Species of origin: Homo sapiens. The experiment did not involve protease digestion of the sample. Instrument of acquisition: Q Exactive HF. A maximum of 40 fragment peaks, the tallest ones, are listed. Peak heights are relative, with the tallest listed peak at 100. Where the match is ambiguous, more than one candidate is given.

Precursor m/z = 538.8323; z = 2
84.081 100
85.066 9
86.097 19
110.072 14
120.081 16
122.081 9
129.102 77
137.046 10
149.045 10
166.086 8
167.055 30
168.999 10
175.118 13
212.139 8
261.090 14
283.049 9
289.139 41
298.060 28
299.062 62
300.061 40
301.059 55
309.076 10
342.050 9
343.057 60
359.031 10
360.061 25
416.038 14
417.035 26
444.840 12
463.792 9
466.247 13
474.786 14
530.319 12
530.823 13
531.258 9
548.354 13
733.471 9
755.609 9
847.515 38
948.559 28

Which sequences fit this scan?
KTNGKFLIR
Certainty: very high
Alternatives: nothing close

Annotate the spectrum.
175.12 → y1
548.35 → y4
733.47 → y6
847.52 → y7
948.56 → y8
474.79 → y8^2
212.14 → b2-18
530.32 → prec-17^2
84.08 → imm. K-17
86.10 → imm. L/I
120.08 → imm. F
530.82 → prec-17^2 13C

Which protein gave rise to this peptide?
Tyrosine-protein kinase SYK (SYK, P43405), residues 187 to 195.

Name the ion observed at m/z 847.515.
You are looking at y7 at m/z 847.515, which corresponds to the last 7 residues (NGKFLIR), charge 1+.

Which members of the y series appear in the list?
y1, y4, y6, y7 and y8.